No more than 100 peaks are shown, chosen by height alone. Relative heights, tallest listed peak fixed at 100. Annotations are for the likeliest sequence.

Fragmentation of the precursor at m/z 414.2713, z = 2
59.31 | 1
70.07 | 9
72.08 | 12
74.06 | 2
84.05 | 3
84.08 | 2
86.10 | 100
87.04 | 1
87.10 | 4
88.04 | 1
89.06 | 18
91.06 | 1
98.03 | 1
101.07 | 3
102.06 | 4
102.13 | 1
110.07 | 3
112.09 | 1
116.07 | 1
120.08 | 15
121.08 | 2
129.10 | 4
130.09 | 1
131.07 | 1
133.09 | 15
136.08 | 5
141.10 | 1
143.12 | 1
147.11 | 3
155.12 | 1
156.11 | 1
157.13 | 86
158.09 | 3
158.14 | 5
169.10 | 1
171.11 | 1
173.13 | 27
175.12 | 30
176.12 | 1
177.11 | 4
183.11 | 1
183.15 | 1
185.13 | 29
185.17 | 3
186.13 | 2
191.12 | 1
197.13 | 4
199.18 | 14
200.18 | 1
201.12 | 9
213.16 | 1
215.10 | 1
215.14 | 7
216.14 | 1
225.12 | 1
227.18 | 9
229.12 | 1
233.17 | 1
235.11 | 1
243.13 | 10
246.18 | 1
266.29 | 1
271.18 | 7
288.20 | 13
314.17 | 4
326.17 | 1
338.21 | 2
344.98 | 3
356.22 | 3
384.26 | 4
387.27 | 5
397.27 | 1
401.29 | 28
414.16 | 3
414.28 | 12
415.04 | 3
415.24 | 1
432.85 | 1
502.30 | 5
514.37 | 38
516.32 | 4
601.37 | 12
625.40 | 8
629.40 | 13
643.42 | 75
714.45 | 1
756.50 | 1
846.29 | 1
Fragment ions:
- imm E-18, 84.05
- imm L/I, 86.10
- imm L/I iso1, 87.10
- imm E, 102.06
- imm R-17, 112.09
- a2, 157.13
- y1-17, 158.09
- a2 iso1, 158.14
- y1, 175.12
- y1 iso1, 176.12
- b2, 185.13
- b2 iso1, 186.13
- internal LL-28, 199.18
- internal LL-28 iso1, 200.18
- internal LE-28, 215.14
- internal LE-28 iso1, 216.14
- internal LE-18, 225.12
- internal LL, 227.18
- internal LE, 243.13
- y2-17, 271.18
- y2, 288.20
- b3, 314.17
- internal LEL-18, 338.21
- internal LEL, 356.22
- y3-17, 384.26
- y3, 401.29
- prec^2, 414.28
- y4, 514.37
- y5-18, 625.40
- y5, 643.42
- y6, 756.50
Candidate peptides:
1) ALELLLR [confident]
PTMs: none; Chemical formula: C38H70N10O10; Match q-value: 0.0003; Source protein: E3 ubiquitin-protein ligase listerin (SMACR_04659, A0A8S8ZRZ2); Measured neutral mass: 826.528 Da; Residues whose order the peaks leave open: none

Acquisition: Sampled organism(s): Sordaria macrospora. Digest: trypsin. Instrument used: Q Exactive HF. Fragment peaks have been charge-reduced to 1+ wherever their charge could be determined.